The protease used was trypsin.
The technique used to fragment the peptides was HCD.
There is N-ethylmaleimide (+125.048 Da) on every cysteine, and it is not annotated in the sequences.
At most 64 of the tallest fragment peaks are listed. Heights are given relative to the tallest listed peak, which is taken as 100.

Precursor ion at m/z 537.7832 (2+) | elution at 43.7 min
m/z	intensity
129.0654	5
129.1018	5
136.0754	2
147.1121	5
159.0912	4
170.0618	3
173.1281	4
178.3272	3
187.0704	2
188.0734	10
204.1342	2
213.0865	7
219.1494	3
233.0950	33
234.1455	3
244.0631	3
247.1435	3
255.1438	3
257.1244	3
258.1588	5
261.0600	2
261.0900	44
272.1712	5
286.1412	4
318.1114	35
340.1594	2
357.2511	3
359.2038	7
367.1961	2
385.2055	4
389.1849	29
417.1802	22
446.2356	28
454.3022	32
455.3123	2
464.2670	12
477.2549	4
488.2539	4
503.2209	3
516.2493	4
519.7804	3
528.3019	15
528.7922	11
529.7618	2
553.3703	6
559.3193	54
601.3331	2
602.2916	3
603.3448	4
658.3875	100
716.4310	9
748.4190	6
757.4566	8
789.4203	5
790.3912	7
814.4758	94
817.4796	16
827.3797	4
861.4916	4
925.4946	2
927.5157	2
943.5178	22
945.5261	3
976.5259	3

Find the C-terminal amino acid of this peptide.
Arginine (R)

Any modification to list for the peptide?
Negative.

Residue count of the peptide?
Its length is 10 residues.

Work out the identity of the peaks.
y2+ +PR at 272.17 | y3+ +S at 359.20 | y4+ +S at 446.24 | y5+ +L at 559.32 | y6+ +V at 658.39 | y7+ +V at 757.46 | y8+ +G at 814.48 | y9+ +E at 943.52 | b2+ +ME at 261.09 | b3+ +G at 318.11 | b4+ +V at 417.18 | b5+ +V at 516.25 | y2-NH3+ at 255.14 | a2+ at 233.10 | a4+ at 389.18 | a5+ at 488.25 | int EG at 187.07 | int EGV at 286.14 | int EGVV at 385.21

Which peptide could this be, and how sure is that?
MEGVVLSSPR
Assignment confidence: confident
Likely interfering peptide: GAQTYVPPLK (2+, m/z 537.30): b2+ at 129.07 | y1+ at 147.11 | b3+ at 257.12 | y3+ at 357.25 | y4+ at 454.30 | y5+ at 553.37 | y6+ at 716.43 | y7+ at 817.48